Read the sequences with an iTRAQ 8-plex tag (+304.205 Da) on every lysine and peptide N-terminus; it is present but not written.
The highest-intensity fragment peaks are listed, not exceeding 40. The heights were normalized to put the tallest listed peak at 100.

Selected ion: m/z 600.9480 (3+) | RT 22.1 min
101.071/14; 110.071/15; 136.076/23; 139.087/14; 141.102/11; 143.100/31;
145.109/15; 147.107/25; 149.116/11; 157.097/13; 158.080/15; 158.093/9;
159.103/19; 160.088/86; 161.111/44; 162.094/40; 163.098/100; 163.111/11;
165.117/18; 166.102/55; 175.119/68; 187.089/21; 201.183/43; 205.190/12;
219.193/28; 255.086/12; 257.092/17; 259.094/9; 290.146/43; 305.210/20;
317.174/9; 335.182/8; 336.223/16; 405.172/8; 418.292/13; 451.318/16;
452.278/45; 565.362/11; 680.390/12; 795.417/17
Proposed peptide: FLDDTANMSPDDR, probability 99%
Theoretical neutral mass: 1799.8303 Da
Precursor error: -4.5 ppm
Intensity explained: 23%
Bonds covered: 7 of 12
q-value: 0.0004
Order not shown by the fragments: T5-P10
Peak identities:
158.093,y1-NH3
175.119,y1
290.146,y2
305.210,whole tag
405.172,y3
452.278,b1
565.362,b2
680.390,b3
795.417,b4

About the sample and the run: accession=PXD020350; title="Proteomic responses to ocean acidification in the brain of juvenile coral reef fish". The sample was prepared from Acanthochromis polyacanthus. Sample conditions: material: whole brain; time: juvenile, 5 weeks old; extract: protein, tryptic peptides, SCX fractionated; mixed channels: control and elevated CO2 (short-term, long-term, inter-generational) for sensitive and tolerant parental phenotypes. For digestion, trypsin was used. Measured on Q Exactive HF.